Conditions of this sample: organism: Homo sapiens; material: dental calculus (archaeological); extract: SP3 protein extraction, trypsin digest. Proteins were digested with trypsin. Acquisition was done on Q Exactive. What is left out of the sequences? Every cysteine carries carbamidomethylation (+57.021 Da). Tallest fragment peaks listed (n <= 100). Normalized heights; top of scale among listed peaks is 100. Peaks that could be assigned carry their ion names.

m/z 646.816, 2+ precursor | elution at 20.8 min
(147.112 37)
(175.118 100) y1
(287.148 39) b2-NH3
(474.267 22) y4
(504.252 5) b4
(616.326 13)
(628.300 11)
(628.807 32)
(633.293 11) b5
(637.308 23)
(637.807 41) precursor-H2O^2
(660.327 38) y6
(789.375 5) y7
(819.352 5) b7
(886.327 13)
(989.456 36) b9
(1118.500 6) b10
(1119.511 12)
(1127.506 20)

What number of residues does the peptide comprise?
11 residues long.

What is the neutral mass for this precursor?
M = (m/z − 1.00728) × 2 = 1291.617 Da.

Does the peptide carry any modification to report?
Yes - deamidation on Q5.

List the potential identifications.
1) FRAEQ(+0.98)GEGLER	confident

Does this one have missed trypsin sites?
1, on the C-terminal side of R2.